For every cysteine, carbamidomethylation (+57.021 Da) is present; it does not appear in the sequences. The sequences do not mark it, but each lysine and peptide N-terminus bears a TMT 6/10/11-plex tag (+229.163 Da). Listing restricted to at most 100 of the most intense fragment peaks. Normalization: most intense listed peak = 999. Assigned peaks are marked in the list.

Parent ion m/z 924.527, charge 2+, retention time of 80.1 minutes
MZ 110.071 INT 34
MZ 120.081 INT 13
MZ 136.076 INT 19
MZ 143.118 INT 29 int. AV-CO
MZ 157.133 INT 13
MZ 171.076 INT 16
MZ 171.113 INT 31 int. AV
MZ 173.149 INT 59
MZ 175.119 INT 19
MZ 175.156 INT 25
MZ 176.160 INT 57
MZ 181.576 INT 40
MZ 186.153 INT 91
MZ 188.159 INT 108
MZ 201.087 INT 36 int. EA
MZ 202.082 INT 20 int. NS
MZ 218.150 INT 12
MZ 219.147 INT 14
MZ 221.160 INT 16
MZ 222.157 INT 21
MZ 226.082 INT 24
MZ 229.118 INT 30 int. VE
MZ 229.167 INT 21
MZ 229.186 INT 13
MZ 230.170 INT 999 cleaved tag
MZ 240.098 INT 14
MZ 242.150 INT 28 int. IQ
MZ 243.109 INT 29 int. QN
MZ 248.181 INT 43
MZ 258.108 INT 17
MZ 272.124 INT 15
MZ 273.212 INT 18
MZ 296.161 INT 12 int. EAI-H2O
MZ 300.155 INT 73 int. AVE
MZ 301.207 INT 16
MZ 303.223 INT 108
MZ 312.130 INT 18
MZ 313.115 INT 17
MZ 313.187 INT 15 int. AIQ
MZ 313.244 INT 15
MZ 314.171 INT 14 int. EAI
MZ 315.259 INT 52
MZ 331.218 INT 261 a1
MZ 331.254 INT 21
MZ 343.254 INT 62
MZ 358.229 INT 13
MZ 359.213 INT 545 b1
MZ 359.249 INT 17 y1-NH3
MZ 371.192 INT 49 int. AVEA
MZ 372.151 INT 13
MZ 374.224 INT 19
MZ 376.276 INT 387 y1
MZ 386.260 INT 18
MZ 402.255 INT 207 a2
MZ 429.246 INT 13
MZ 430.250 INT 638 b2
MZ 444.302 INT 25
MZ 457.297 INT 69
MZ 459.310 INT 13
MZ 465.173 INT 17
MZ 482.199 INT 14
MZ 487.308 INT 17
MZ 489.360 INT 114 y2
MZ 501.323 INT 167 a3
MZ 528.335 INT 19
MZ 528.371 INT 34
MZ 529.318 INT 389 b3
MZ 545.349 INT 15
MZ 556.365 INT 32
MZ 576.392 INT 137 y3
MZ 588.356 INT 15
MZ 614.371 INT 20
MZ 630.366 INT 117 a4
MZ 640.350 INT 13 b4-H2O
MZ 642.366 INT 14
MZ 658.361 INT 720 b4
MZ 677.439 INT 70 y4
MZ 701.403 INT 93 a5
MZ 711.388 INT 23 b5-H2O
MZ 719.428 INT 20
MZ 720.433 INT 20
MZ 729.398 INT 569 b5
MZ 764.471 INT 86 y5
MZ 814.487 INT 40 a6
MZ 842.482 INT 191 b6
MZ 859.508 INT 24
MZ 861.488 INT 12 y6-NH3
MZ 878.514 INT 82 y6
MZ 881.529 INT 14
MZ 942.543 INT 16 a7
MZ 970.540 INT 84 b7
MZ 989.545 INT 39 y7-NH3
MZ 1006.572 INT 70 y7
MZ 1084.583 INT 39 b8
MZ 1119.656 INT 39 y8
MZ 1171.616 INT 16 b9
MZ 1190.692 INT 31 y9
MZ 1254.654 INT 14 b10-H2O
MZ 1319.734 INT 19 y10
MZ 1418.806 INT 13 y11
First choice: EAVEAIQNSTSIK
Confidence: 0.99
Runners-up: n/a
Formula: C74[13C]8H140N18[15N]2O27 | Calculated monoisotopic mass: 1847.0406 Da | Explained intensity: 82% | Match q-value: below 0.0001 | Species: Mus musculus | Observed mass: 1847.039 Da | Order not fixed by the main ion series: none

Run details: The sample analysed here came from Mus musculus. Sample details: strain: C57BL/6J background; material: hippocampus; time: postnatal day 20; extract: total proteome (phospho-enrichment flow-through), high-pH reversed-phase fraction; tmt mix: 5 control and 5 Ndr1/2 double knockout hippocampi; fraction: high-pH fraction 4. The enzyme used for digestion was trypsin. Note that the data were acquired on Orbitrap Eclipse with HCD fragmentation.